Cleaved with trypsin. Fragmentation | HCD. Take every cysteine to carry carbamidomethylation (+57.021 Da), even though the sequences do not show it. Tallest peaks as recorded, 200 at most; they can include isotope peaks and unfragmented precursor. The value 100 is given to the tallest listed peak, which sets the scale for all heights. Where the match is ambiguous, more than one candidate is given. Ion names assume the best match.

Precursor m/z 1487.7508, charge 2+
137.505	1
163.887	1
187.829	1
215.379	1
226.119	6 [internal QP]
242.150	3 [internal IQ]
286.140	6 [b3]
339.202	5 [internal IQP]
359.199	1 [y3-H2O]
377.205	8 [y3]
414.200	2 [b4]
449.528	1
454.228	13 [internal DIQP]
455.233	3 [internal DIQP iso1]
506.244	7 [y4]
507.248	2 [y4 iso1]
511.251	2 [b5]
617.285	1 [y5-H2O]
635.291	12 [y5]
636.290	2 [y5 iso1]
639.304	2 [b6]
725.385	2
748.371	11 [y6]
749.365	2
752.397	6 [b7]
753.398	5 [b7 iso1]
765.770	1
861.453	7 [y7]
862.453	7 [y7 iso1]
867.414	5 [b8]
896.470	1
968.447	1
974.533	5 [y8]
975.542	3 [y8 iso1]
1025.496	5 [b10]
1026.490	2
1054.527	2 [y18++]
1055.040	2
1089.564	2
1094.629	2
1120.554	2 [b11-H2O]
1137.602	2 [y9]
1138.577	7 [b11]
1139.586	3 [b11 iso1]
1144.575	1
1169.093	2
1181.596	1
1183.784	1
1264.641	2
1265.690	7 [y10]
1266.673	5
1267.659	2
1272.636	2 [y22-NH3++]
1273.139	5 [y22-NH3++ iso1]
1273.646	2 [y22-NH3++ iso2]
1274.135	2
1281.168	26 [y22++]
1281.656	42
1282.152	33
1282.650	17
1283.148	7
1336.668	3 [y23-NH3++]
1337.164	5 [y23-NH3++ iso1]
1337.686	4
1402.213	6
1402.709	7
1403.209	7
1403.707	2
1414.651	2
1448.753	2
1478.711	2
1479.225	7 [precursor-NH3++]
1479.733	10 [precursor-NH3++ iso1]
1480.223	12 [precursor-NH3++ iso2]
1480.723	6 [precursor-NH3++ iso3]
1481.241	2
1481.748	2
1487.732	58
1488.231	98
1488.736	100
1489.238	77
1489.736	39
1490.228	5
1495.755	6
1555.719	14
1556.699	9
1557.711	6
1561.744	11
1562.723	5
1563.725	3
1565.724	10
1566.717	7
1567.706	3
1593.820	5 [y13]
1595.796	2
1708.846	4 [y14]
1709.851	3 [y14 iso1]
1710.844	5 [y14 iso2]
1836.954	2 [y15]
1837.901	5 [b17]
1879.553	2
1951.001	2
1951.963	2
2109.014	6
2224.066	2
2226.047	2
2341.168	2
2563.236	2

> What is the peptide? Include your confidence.
#1 GDIQPQLDSALQDVNDKYLLLEETEK	very high